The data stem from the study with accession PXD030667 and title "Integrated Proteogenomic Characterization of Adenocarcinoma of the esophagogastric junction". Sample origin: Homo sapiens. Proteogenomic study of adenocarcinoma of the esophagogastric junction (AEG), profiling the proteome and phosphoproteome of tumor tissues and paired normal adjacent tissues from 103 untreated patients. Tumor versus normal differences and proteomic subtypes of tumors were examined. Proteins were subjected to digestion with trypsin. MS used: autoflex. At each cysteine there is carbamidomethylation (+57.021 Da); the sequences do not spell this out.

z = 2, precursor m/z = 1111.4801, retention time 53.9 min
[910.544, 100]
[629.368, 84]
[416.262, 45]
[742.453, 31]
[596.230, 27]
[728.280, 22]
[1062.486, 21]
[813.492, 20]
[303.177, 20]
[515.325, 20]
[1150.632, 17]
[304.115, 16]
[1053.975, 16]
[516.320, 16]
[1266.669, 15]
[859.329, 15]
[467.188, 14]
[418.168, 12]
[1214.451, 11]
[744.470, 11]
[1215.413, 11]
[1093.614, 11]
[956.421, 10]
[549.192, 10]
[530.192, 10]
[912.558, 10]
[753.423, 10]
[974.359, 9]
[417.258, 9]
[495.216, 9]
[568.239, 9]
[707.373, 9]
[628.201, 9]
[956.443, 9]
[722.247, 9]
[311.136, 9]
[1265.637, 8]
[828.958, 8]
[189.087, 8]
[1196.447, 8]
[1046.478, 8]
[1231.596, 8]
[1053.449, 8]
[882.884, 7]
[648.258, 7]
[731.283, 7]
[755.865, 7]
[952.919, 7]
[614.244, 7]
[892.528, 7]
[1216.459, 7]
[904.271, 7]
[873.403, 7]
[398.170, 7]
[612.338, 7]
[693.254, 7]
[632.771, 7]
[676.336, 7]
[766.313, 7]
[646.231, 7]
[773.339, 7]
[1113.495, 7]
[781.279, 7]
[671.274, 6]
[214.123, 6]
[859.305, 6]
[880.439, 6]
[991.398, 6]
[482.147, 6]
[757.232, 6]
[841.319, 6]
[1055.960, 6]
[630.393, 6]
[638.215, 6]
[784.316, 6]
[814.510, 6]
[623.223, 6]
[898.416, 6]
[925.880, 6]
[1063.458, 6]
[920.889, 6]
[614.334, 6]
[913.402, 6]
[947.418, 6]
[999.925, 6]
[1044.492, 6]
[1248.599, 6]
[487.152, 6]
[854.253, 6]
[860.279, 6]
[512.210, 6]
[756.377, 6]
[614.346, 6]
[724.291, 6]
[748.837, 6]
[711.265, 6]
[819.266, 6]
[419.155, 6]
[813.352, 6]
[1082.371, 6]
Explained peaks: y2 at 303.18; y3 at 416.26; y4 at 515.33; y5 at 629.37; y6 at 742.45; y7 at 813.49; y8 at 910.54; y11 at 1248.60; y17++ at 956.42; b2 at 311.14; b3 at 398.17; b5 at 614.24; b6 at 728.28; b7 at 859.33; b8 at 974.36; y5-NH3 at 612.34; y10-H3PO4 at 1093.61; y11-H3PO4 at 1150.63; y11-NH3 at 1231.60; y12-H3PO4 at 1265.64; y14-H3PO4++ at 755.87; y17-H2O++ at 947.42; b4-H2O at 467.19; b5-H2O at 596.23; b6-NH3 at 711.27; b7-H2O at 841.32; b11-H3PO4 at 1214.45; prec-H3PO4++ at 1062.49; internal SSE at 304.12
Candidates, best first:
  YFSSENMDGS(ph)NPALNVLQR, 99%
Mods: phosphorylation on S10
Molecular formula: C91H141N26O35PS
Monoisotopic mass: 2220.9511 Da
Bonds covered: 13 of 18
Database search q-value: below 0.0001
Taxon: Homo sapiens
Neutral mass: 2220.946 Da
Residues the ladder does not order: Y1-F2, S4-E5, G9-N11, Q18-R19